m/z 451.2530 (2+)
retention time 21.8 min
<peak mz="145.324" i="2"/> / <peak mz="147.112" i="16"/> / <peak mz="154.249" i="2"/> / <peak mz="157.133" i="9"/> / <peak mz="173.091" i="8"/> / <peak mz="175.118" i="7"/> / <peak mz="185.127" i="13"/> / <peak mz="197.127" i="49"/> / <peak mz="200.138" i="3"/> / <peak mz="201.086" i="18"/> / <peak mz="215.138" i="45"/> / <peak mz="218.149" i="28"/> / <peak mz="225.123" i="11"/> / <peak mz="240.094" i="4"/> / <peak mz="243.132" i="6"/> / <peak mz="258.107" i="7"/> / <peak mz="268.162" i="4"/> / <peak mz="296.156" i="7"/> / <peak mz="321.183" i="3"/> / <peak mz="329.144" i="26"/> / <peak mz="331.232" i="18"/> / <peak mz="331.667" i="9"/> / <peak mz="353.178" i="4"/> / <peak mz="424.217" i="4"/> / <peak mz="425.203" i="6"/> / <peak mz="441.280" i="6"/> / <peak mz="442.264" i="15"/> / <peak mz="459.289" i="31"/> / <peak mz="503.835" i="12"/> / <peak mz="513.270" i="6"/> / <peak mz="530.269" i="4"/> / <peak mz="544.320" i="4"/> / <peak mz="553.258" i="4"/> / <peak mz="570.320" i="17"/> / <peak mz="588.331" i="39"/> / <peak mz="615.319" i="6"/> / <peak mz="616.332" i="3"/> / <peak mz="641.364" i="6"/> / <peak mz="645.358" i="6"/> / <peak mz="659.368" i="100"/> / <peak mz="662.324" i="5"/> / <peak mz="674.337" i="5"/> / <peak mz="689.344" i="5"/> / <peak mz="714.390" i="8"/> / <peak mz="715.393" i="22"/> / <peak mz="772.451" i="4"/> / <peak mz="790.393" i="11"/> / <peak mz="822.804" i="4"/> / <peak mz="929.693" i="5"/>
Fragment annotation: y1 +K (147.11) | y2 +A (218.15) | y3 +I (331.23) | y4 +Q (459.29) | y5 +E (588.33) | y6 +A (659.37) | y7 +L (772.45) | b2 +EL (243.13) | y2-H2O (200.14) | y4-H2O (441.28) | y4-NH3 (442.26) | y5-H2O (570.32) | y6-H2O++ (321.18) | b2-H2O (225.12) | b3-H2O (296.16) | b4-H2O (425.20) | b5-H2O (553.26) | a2 (215.14) | int LA-CO (157.13) | int AE-CO (173.09) | int LA (185.13) | int AE (201.09) | int EQ-H2O (240.09) | int EQ (258.11) | int AEQ (329.14)
Top hit: ELAEQIAK (prob. 0.99)
Mods: none; Calculated monoisotopic mass: 900.4916 Da; Mass error: -0.2 ppm; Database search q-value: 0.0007; Neutral mass: 900.491 Da

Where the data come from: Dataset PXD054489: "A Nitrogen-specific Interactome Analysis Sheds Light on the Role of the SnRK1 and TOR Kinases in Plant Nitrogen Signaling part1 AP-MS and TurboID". The sample was prepared from Arabidopsis thaliana. Sample conditions: strain: PSB-D cell culture; material: cell suspension culture cells. Enzyme: trypsin. Instrument used: Q Exactive.